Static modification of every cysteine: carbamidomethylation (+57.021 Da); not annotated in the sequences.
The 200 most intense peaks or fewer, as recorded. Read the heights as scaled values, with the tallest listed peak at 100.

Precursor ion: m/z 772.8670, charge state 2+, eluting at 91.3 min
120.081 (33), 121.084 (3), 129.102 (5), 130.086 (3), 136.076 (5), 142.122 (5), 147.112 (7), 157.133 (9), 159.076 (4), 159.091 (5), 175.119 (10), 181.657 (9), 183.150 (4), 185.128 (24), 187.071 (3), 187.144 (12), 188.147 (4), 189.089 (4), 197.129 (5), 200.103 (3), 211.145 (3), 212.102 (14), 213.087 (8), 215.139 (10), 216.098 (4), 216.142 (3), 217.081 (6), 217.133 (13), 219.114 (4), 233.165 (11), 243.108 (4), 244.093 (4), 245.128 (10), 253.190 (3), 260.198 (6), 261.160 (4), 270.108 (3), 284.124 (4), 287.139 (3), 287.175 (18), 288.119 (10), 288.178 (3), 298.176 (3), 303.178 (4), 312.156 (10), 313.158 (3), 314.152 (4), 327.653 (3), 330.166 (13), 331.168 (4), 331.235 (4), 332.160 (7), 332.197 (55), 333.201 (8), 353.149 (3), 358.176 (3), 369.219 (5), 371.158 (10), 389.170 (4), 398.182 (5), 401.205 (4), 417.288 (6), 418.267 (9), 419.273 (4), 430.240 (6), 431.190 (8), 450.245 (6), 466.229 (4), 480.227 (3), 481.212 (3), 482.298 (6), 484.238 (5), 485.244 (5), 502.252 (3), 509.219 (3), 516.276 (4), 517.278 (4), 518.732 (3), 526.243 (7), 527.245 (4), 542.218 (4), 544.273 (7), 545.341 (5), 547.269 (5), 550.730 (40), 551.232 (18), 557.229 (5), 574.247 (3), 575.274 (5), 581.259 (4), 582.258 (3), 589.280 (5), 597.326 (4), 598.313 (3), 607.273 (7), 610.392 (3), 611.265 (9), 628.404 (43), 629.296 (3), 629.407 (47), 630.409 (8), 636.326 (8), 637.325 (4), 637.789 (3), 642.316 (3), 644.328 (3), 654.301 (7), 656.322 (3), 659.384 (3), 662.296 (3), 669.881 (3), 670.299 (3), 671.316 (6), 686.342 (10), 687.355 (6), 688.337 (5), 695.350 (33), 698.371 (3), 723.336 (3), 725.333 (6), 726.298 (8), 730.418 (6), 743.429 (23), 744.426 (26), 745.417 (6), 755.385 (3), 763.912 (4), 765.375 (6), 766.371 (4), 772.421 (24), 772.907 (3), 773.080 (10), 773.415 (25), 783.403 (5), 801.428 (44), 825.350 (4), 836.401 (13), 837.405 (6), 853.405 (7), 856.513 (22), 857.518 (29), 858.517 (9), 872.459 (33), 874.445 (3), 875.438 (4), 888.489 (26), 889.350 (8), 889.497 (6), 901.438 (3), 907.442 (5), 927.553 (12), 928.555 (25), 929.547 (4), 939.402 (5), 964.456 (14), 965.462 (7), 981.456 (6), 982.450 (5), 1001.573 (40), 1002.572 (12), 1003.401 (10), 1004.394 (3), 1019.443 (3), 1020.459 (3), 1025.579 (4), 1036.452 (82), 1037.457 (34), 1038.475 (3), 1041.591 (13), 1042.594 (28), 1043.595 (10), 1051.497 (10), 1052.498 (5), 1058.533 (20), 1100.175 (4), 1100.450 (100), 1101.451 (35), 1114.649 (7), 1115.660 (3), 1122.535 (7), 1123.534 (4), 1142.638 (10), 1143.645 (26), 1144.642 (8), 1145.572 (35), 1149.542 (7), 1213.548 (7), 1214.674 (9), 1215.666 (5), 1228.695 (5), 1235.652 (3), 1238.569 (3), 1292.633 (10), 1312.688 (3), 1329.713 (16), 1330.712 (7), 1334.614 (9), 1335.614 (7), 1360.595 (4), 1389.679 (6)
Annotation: 175.119 y1, 611.265 y5, 726.298 y6, 889.350 y7, 1003.401 y8, 1100.450 y9, 550.730 y9²⁺, 1213.548 y10, 607.273 y10²⁺, 1360.595 y11, 185.128 b2, 332.197 b3, 547.269 y5-CH4SO, 662.296 y6-CH4SO, 939.402 y8-CH4SO, 1036.452 y9-CH4SO, 518.732 y9-CH4SO²⁺, 542.218 y9-NH3²⁺, 1149.542 y10-CH4SO, 575.274 y10-CH4SO²⁺, 801.428 b7-H2O, 157.133 a2, 120.081 Imm-F, 136.076 Imm-Y, 121.084 Imm-F 13C, 333.201 b3 13C, 551.232 y9²⁺ 13C, 1037.457 y9-CH4SO 13C, 1101.451 y9 13C
Possible sequences:
#1 IAFLPNYDM[Oxidation]SMAR - 0.50
#2 IAFLPNYDMSM[Oxidation]AR - 0.45
The doubt is over which residue is modified.
From protein: Glycogen phosphorylase (glgP, P9WMW1)
Organism: Mycobacterium tuberculosis
Observed mass: 1543.719 Da
Probably co-isolated: ITDATNAIDPLSAIK (2+), giving 147.112 y1, 215.139 b2, 260.198 y2, 330.166 b3, 331.235 y3, 401.205 b4, 418.267 y4, 502.252 b5, 628.404 y6, 743.429 y7, 856.513 y8, 927.553 y9, 1041.591 y10, 1142.638 y11

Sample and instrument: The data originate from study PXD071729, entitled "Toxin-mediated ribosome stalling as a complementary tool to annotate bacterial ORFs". Sample source (organism): Mycobacterium tuberculosis H37Rv. Digestion enzyme: trypsin. Instrument for these spectra: Orbitrap Eclipse.